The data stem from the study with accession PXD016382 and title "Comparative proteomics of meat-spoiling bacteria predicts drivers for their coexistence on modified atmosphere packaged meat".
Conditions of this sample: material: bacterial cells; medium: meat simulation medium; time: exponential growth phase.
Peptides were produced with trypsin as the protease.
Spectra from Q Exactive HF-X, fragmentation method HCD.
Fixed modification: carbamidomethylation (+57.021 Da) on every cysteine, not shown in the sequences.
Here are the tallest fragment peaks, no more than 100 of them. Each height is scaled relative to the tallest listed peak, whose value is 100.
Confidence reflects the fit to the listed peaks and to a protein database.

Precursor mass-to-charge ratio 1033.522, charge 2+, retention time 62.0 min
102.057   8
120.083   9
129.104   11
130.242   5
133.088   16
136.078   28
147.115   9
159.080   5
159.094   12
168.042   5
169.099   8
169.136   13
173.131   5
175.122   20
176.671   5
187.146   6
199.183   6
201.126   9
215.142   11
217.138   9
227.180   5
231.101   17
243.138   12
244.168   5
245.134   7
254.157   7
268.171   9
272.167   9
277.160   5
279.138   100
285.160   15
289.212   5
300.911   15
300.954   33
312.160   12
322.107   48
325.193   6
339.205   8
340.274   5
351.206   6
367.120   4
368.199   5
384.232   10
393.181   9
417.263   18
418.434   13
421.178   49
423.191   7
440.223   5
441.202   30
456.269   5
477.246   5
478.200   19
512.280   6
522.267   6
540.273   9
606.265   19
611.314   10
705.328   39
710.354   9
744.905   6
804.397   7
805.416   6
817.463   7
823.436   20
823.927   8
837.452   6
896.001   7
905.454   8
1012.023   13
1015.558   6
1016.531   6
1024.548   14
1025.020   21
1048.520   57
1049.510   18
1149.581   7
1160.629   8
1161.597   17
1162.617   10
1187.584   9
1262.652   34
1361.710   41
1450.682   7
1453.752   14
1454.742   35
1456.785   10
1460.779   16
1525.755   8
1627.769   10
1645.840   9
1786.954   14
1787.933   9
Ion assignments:
- 175.122: y1 +R
- 417.263: y3 +NK
- 1048.520: y8
- 1161.597: y9 +I
- 1262.652: y10 +T
- 1361.710: y11 +V
- 1460.779: y12 +V
- 1645.840: y14 +GQ
- 823.436: y14²⁺
- 322.107: b2 +(carb)-DY
- 421.178: b3 +V
- 478.200: b4 +G
- 606.265: b5 +Q
- 705.328: b6 +V
- 804.397: b7 +V
- 905.454: b8 +T
- 393.181: a3
- 1025.020: parent-NH3²⁺
- 285.160: internal VGQ
- 136.078: imm Y
- 159.094: imm W
Top hit: (carb)-DYVGQVVTIGCWLDNKR, probable
Calculated monoisotopic mass: 2065.0051 Da
Explained intensity: 40%
Bonds covered: 10 of 16
Residues whose order the peaks leave open: D1-Y2, G10-D14, N15-K16